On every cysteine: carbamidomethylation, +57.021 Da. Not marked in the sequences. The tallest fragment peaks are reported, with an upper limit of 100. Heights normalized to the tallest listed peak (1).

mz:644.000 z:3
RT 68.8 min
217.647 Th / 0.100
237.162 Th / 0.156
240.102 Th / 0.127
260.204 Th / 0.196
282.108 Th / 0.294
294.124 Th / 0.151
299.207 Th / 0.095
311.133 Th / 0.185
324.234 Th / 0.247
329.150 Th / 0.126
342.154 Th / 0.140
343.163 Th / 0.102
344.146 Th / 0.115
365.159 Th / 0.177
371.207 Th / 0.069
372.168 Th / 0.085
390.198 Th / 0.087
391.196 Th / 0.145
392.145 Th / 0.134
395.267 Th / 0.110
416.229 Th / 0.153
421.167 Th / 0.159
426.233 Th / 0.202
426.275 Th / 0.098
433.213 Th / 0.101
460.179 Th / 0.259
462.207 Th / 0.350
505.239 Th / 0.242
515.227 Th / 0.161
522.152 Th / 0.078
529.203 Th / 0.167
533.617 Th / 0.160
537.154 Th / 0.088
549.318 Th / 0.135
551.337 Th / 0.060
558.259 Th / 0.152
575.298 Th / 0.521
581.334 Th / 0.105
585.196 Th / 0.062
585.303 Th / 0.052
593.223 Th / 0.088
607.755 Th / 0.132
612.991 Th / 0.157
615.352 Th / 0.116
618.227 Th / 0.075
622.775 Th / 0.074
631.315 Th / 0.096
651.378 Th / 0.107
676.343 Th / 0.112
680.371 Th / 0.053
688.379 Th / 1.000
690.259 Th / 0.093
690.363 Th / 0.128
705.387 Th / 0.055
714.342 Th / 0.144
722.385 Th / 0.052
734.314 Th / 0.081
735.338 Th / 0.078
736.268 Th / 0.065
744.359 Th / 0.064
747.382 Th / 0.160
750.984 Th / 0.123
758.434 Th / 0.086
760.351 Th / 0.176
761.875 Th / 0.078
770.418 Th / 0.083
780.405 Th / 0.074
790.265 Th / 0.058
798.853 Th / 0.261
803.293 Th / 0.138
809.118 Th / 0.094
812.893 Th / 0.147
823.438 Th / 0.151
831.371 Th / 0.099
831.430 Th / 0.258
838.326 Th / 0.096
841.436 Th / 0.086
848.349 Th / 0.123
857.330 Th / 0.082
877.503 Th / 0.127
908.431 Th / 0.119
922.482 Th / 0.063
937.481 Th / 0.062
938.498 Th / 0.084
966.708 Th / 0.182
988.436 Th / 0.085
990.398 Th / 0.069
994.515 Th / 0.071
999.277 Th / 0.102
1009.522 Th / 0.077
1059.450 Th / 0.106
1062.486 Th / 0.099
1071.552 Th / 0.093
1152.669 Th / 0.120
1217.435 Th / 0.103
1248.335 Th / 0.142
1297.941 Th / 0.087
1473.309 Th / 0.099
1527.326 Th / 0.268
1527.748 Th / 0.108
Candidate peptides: {"(fo)-GHAAPILYAAWAEAGYIK": "90%"}
Molecular formula: C92H132N22O24; Monoisotopic mass: 1928.9785 Da; Matched intensity: 19%; Residues the ladder does not order: G1-A3, W11-A12, E13-K18
Ion assignments:
680.371 y6
937.481 y8
294.124 b3
365.159 b4
462.207 b5
575.298 b6
688.379 b7
426.233 b8^2+
922.482 b9

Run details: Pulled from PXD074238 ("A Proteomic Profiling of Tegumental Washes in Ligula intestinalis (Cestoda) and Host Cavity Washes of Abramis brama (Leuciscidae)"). Conditions of this sample: extract: PBS wash with protease inhibitors. The protease used was trypsin. Instrument | timsTOF Pro.